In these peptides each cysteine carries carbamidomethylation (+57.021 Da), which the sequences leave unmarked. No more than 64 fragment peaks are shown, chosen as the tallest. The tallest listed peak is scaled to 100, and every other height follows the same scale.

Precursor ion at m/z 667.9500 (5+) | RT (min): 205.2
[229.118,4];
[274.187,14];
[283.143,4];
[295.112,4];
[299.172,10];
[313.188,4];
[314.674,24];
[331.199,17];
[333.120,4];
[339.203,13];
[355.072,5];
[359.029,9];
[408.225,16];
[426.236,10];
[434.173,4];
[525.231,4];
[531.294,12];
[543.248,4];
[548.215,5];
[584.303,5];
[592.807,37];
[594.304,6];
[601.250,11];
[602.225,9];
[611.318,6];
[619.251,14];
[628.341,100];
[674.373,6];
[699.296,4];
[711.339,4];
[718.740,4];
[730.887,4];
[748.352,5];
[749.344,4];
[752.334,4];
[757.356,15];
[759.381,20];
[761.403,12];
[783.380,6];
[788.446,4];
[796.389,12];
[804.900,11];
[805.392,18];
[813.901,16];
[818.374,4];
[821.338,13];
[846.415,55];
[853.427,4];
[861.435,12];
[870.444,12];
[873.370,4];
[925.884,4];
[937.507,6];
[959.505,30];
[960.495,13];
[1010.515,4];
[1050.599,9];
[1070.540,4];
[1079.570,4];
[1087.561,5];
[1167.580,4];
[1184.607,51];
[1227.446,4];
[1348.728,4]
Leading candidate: CTATNAAGTTQSHVLLLVQALPQISMPQEVR isolated at M+1 85%; else CTATNAAGTTQSHVLLLVQ(deam)ALPQISMPQEVR 5%
Mods: only the fixed ones
Chemical formula: C142H240N42O46S2
Share of listed intensity explained: 73%
Source protein: Basement membrane-specific heparan sulfate proteoglycan core protein (HSPG2, P98160)
Position in protein: 3555-3585
Organism: Homo sapiens
Fragment matches under the best match: 274.187 y2, 531.294 y4, 628.341 y5, 314.674 y5++, 759.381 y6, 846.415 y7, 959.505 y8, 1087.561 y9, 1184.607 y10, 592.807 y10++, 333.120 b3, 434.173 b4, 548.215 b5, 619.251 b6, 757.356 b15++, 813.901 b16++, 870.444 b17++, 611.318 y5-NH3, 1070.540 y9-NH3, 1167.580 y10-NH3, 584.303 y10-NH3++, 601.250 b6-H2O, 602.225 b6-NH3, 748.352 b15-H2O++, 804.900 b16-H2O++, 805.392 b16-NH3++, 861.435 b17-H2O++, 1010.515 b20-H2O++, 229.118 internal EV, 299.172 internal VQA, 313.188 internal QAL, 339.203 internal LPQ, 426.236 internal PQIS

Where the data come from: Sample species: Homo sapiens. Sample details: material: saphenous vein tissue; clinical group: normal saphenous vein; extract: 4 M guanidine hydrochloride extract. The enzyme used for digestion was trypsin. The fragments were produced by HCD.